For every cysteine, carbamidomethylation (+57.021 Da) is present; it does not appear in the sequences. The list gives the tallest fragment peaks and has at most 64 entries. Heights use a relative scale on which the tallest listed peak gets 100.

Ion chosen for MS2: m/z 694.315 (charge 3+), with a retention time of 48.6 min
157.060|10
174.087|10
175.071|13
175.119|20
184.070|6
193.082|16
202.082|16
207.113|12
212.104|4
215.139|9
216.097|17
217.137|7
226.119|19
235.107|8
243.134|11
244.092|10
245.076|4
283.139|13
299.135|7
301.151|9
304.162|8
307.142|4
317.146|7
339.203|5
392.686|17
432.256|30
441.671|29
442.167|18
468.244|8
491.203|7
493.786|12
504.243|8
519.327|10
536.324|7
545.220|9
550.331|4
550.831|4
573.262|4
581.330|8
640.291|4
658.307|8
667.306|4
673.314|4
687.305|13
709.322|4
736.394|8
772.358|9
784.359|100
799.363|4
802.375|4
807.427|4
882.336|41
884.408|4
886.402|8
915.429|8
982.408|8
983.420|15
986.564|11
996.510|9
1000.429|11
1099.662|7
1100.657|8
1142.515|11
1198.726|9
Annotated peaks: 193.08 y_2 | 202.08 b_2 | 301.15 b_3 | 545.22 b_5 | 658.31 b_6 | 772.36 b_7 | 886.40 b_8 | 1000.43 b_9 | 175.07 y_2-H2O | 184.07 b_2-H2O | 283.14 b_3-H2O | 640.29 b_6-H2O | 982.41 b_9-H2O | 983.42 b_9-NH3 | 174.09 a_2 | 299.14 int(SQT-H2O) | 317.15 int(SQT)
Proposed sequence: NSVDELNNNVEAVSQTSSSS - very likely
PTMs: none; Elemental formula: C81H133N25O39; Monoisotopic mass: 2079.9192 Da; Intensity explained: 23%; Backbone bonds with an ion: 8 of 19; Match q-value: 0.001; Protein: Fibrinogen beta chain (FGB, P02675); Species: Homo sapiens; Measured neutral mass: 2079.923 Da; Residues whose order the peaks leave open: N1-S2, D4-E5, V10-S18

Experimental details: Source species: Homo sapiens. Human aortic valve leaflets from heart transplant donors (controls) and from patients with calcific aortic valve disease, the latter split into noncalcified and calcified regions, were profiled by extracellular matrix proteomics to study hyalectan remodelling. This dataset holds the guanidine hydrochloride (core matrisome) extracts. Conditions of this sample: material: aortic valve leaflet; extract: 4 M guanidine hydrochloride extract (core matrisome), deglycosylated. Protease used: trypsin. Fragmentation was carried out by HCD, with Q Exactive HF as the instrument.